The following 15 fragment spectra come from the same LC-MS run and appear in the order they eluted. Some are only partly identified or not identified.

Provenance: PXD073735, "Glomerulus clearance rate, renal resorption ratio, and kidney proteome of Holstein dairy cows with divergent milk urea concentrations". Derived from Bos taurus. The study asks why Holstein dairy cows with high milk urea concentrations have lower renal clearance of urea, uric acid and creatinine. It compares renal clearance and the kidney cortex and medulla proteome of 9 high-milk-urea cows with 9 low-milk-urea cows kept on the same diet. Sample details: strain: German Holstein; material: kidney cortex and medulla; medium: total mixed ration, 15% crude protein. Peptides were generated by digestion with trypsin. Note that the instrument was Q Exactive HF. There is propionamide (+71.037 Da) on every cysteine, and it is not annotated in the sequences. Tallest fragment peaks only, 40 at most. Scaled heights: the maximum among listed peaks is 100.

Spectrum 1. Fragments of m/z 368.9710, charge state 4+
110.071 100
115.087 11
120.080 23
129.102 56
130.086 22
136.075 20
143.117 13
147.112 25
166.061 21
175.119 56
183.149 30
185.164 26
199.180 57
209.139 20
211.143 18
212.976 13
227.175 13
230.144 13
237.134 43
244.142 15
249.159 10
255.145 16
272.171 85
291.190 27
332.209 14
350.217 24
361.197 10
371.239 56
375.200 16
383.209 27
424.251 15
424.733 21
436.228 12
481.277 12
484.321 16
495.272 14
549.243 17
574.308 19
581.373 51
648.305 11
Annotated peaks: {"110.071": "imm. H", "175.119": "y1", "183.149": "internal PL-CO", "199.180": "a2", "209.139": "internal VH-CO", "211.143": "internal PL", "227.175": "b2", "237.134": "internal VH", "255.145": "y2-NH3", "272.171": "y2", "291.190": "y5++", "350.217": "internal IVH", "371.239": "y3", "383.209": "y10+++", "484.321": "y4", "495.272": "b9++", "574.308": "y10++", "581.373": "y5"}
Possible identities: {"LIVHGEKDPLVPR": "99%"}
Calculated mass: 1471.8511 Da
Bond coverage: 7 of 12

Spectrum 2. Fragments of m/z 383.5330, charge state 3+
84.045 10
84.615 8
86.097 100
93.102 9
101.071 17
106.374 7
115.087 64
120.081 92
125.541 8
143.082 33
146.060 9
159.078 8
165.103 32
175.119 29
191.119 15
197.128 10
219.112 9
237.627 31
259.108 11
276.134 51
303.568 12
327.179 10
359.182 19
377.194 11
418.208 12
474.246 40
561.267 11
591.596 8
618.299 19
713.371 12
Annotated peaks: {"84.045": "imm. Q-NH3", "86.097": "imm. L/I", "101.071": "imm. Q", "115.087": "a2", "120.081": "imm. F", "143.082": "b2", "175.119": "y1", "191.119": "internal AF-CO", "219.112": "internal AF", "237.627": "y3++", "276.134": "internal FQ", "359.182": "y2-H2O", "377.194": "y2", "418.208": "b4", "474.246": "y3", "618.299": "y5", "713.371": "y6-H2O"}
Possible identities: {"AAFQLGSPW[Oxidation]R": "70%"}

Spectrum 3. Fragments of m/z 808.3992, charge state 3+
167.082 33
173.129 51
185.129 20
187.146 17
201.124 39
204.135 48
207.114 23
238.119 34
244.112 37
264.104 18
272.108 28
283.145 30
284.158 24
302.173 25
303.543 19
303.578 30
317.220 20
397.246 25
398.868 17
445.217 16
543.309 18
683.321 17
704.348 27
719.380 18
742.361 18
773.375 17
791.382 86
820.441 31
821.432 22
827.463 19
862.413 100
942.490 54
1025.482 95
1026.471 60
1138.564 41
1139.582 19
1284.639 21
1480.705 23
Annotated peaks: {"173.129": "a2", "185.129": "internal AL", "201.124": "b2", "204.135": "y2", "244.112": "internal PC-CO", "272.108": "internal PC", "284.158": "b3-H2O", "302.173": "b3", "317.220": "y3", "397.246": "b4-H2O", "543.309": "b5", "683.321": "y12-H2O++", "704.348": "y6", "773.375": "y7-H2O", "791.382": "y7", "827.463": "b8", "862.413": "y8", "942.490": "b9", "1025.482": "y9", "1138.564": "y10", "1284.639": "b12", "1480.705": "y13"}
Possible identities: {"TVTLQGNLDPCALYASEEEIGK picked at isotope +1": "99%"}
Calculated mass: 2421.1734 Da
Bond coverage: 12 of 21

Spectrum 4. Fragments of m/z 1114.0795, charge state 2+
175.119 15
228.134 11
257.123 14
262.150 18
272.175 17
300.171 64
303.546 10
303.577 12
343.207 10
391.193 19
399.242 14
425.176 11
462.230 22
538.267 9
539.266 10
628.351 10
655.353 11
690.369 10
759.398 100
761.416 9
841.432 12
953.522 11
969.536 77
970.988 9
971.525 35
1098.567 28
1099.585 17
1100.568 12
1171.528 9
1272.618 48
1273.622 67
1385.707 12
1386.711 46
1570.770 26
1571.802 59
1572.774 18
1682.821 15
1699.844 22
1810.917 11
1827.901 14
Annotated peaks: {"175.119": "y1", "228.134": "internal VQ", "257.123": "internal QQ", "262.150": "y2", "272.175": "a2", "300.171": "b2", "391.193": "y3", "399.242": "b3", "462.230": "y4", "655.353": "b5", "759.398": "y7", "953.522": "b8", "969.536": "y9", "1098.567": "y10", "1272.618": "y11", "1273.622": "y11 isotope", "1385.707": "y12", "1386.711": "y12 isotope", "1570.770": "y14"}
Possible identities: {"LWVQQGQLCEPLPSLAESR picked at isotope +2": "98%"}
Calculated mass: 2224.1310 Da
Bond coverage: 12 of 18

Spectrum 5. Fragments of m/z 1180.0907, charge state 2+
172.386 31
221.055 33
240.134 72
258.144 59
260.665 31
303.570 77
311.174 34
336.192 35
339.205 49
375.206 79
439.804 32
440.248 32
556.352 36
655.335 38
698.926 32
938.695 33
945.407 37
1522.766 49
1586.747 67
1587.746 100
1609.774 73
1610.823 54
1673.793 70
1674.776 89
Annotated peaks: {"240.134": "b3-H2O", "258.144": "b3", "339.205": "b4-H2O", "375.206": "y3", "1522.766": "y13-CH4SO", "1586.747": "y13", "1587.746": "y13 isotope", "1673.793": "y14"}
Possible identities: {"GVTVQTVSPFLVETNM[Oxidation]TYPMK picked at isotope +1": "55%"}

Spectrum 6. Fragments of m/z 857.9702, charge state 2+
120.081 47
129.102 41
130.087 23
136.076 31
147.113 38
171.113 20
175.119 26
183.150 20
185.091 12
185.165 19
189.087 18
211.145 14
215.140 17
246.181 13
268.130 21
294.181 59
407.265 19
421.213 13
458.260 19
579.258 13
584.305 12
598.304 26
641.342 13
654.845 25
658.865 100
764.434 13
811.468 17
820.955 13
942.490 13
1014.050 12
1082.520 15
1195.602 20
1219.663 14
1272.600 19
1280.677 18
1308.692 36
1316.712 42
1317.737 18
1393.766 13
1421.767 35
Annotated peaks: {"120.081": "imm. F", "129.102": "y1-H2O", "130.087": "y1-NH3", "147.113": "y1", "183.150": "internal PL-CO", "185.091": "internal SP", "189.087": "b2", "211.145": "internal PL", "268.130": "b3-H2O", "294.181": "y2", "407.265": "y3", "658.865": "y12++", "1082.520": "b11", "1195.602": "b12", "1219.663": "y11", "1308.692": "b13", "1316.712": "y12", "1393.766": "a14", "1421.767": "b14"}
Possible identities: {"TSPLPPGPSPEIIIFK with a sodium ion in place of a proton (+21.982 Da); the site is not settled": "90%"}

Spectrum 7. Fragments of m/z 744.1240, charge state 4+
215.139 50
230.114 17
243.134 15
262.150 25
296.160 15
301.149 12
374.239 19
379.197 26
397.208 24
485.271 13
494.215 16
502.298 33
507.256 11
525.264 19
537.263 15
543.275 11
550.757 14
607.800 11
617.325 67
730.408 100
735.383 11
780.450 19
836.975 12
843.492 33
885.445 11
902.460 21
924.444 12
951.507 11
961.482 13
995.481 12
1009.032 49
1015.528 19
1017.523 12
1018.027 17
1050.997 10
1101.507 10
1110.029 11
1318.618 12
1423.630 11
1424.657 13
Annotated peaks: {"215.139": "a2", "230.114": "internal TQ", "243.134": "b2", "296.160": "b3-H2O", "301.149": "internal ATQ", "374.239": "y4", "397.208": "b4-H2O", "485.271": "y5-NH3", "502.298": "y5", "525.264": "b5-H2O", "543.275": "b5", "617.325": "y6", "730.408": "y7", "843.492": "y8", "995.481": "y17++", "1050.997": "y18-NH3++", "1110.029": "y19++", "1424.657": "y12"}
Possible identities: {"EIATQPLTQDLLSHEDCYILDQGGLK picked at isotope +2": "90%"}
Calculated mass: 2970.4645 Da
Bond coverage: 10 of 25

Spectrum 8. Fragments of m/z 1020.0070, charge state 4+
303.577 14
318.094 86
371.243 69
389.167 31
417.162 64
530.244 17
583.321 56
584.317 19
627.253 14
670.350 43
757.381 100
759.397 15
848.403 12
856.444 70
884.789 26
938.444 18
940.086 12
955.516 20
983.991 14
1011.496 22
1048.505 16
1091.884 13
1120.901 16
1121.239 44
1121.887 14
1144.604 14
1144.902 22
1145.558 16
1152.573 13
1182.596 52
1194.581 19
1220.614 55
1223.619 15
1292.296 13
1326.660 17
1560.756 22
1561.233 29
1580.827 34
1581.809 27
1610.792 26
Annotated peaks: {"318.094": "b3", "371.243": "y3", "389.167": "a4", "417.162": "b4", "530.244": "b5", "583.321": "y5", "627.253": "b6-NH3", "670.350": "y6", "757.381": "y7", "856.444": "y8", "955.516": "y9", "1091.884": "y32+++", "1120.901": "y33+++", "1121.239": "y33+++ isotope", "1182.596": "y35+++", "1560.756": "b31++", "1580.827": "y16"}
Possible identities: {"SDDVINASGYRVGPAEVENALAEHPAVAESAVVSSPDPVR picked at isotope +2": "70%", "SDDVINASGYRVGPAEVEN[Deamidated]ALAEHPAVAESAVVSSPDPVR picked at isotope +1": "10%", "SDDVIN[Deamidated]ASGYRVGPAEVENALAEHPAVAESAVVSSPDPVR picked at isotope +1": "10%"}
The 1 Da shift has two readings: isotope or deamidation.

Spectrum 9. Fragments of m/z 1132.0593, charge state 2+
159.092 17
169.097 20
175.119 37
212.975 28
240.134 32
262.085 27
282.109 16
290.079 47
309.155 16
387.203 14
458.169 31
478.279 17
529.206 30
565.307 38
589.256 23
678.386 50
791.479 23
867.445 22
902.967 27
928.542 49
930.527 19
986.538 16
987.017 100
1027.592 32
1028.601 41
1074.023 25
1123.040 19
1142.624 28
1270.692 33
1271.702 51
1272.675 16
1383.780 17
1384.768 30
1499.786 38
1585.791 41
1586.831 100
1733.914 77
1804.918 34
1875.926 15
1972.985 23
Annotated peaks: {"169.097": "internal PA", "175.119": "y1", "240.134": "internal PAA", "262.085": "a2", "290.079": "b2", "387.203": "internal PAAF", "458.169": "b4", "478.279": "y4", "529.206": "b5", "565.307": "y5", "589.256": "internal PAAFSD", "678.386": "y6", "791.479": "y7", "867.445": "y15++", "902.967": "y16++", "928.542": "y8", "987.017": "y18++", "1027.592": "y9", "1028.601": "y9 isotope", "1074.023": "y19++", "1123.040": "prec-NH3++", "1142.624": "y10", "1384.768": "y12", "1499.786": "y13", "1586.831": "y14", "1733.914": "y15", "1804.918": "y16", "1875.926": "y17", "1972.985": "y18"}
Possible identities: {"DCPAAFSDIQ[Deamidated]DVHILSGFVR picked at isotope +1": "90%"}
Calculated mass: 2261.0787 Da
Bond coverage: 16 of 19

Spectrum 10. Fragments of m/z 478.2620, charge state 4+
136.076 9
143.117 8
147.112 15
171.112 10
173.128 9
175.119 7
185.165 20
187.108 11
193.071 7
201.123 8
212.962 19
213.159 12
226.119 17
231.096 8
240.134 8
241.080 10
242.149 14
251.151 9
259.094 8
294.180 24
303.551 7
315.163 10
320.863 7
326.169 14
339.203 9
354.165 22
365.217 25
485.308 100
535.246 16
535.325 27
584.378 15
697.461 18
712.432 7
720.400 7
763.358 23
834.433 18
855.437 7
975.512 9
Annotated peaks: {"136.076": "imm. Y", "147.112": "y1", "240.134": "b2-H2O", "242.149": "internal AGI", "294.180": "y2", "365.217": "y3", "535.246": "b5", "535.325": "y5", "720.400": "y7", "763.358": "b7", "975.512": "b9"}
Possible identities: {"KEYGGLDVLVNNAGIAFK picked at isotope +2": "99%"}
Calculated mass: 1907.0153 Da
Bond coverage: 8 of 17

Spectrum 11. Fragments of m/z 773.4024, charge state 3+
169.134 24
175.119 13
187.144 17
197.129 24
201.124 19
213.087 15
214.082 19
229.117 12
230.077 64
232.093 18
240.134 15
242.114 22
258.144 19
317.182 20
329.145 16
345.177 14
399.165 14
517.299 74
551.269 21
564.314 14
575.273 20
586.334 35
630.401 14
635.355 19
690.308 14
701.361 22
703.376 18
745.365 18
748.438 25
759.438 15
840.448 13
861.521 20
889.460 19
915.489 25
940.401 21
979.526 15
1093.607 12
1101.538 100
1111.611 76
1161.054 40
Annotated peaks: {"240.134": "internal SGL-H2O", "258.144": "internal SGL", "399.165": "internal PDW", "517.299": "y5", "551.269": "y9++", "575.273": "b6", "703.376": "y6", "745.365": "b8", "840.448": "b9-H2O", "889.460": "y7", "1101.538": "y9"}
Possible identities: {"TSESGLVALTASVPDWWPTATK picked at isotope +1": "90%"}
Calculated mass: 2316.1638 Da
Bond coverage: 6 of 21

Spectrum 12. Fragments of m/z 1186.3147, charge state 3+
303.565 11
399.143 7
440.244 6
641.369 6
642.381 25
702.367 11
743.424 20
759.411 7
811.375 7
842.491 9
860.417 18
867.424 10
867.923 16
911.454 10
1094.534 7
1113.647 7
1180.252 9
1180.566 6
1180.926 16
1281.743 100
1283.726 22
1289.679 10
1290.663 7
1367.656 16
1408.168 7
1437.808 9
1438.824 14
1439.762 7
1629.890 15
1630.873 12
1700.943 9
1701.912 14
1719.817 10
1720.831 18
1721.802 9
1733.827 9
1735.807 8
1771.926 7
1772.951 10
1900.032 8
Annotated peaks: {"641.369": "y13++", "642.381": "y6", "702.367": "b14++", "743.424": "y7", "842.491": "y8", "1113.647": "y11", "1281.743": "y13", "1289.679": "b13", "1437.808": "y15", "1629.890": "b16", "1700.943": "b17", "1900.032": "b20"}
Possible identities: {"LLLADENGHVGGINLLAAGAM[Oxidation]AGVPAASLVTPADVIK picked at isotope +2": "55%", "LLLADEN[Deamidated]GHVGGINLLAAGAM[Oxidation]AGVPAASLVTPADVIK picked at isotope +1": "35%"}
The 1 Da shift has two readings: isotope or deamidation.

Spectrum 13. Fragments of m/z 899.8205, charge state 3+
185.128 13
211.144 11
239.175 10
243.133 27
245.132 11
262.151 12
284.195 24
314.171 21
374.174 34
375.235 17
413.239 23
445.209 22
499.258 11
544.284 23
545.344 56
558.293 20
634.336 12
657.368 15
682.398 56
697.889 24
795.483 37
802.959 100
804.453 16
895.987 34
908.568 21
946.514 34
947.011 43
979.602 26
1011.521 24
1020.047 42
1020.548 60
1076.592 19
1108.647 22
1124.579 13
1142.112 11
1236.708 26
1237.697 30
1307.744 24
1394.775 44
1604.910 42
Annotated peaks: {"185.128": "internal AL", "211.144": "internal PI", "243.133": "internal LE", "245.132": "internal ML", "262.151": "y2", "284.195": "b3", "314.171": "internal ALE", "374.174": "internal LEM", "375.235": "y3", "413.239": "b4", "445.209": "internal ALEM", "544.284": "b5", "545.344": "y5", "657.368": "b6", "682.398": "y6", "697.889": "y13++", "795.483": "y7", "802.959": "y15++", "895.987": "y17++", "908.568": "y8", "946.514": "y18++", "947.011": "y18++ isotope", "979.602": "y9", "1020.047": "y19++", "1020.548": "y19++ isotope", "1076.592": "y20++", "1108.647": "y10", "1142.112": "y21++", "1236.708": "y11", "1307.744": "y12", "1394.775": "y13", "1604.910": "y15"}
Possible identities: {"VALEMLFTGEPISAQEALLHGLLSR picked at isotope +2": "99%"}
Calculated mass: 2694.4415 Da
Bond coverage: 18 of 24

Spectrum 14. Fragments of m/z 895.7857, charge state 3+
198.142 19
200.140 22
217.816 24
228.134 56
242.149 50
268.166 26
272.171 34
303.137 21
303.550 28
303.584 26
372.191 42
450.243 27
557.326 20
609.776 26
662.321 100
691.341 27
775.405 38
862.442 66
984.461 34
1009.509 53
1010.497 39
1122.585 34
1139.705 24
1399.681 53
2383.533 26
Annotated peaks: {"200.140": "a2", "228.134": "b2", "450.243": "y3", "662.321": "y5", "775.405": "y6", "862.442": "y7", "1009.509": "y8", "1122.585": "y9"}
Possible identities: {"NLGNSCYLNSVVQVLFSIPDFQR picked at isotope +1": "45%", "NLGN[Deamidated]SCYLNSVVQVLFSIPDFQR": "20%", "NLGNSCYLN[Deamidated]SVVQVLFSIPDFQR": "20%"}
The 1 Da shift has two readings: isotope or deamidation.

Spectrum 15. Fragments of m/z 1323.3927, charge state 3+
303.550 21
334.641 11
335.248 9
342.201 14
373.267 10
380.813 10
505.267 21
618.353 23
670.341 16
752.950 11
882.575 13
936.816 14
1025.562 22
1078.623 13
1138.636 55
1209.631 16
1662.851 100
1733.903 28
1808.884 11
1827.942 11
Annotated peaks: {"342.201": "internal LLD", "505.267": "b4", "618.353": "b5", "1025.562": "b9", "1138.636": "b10", "1209.631": "y10", "1662.851": "y14", "1733.903": "y15"}
Possible identities: {"YLLDLPNPVIPVAVSSELISLAPEVQSSEEYIQLLK picked at isotope +1": "60%"}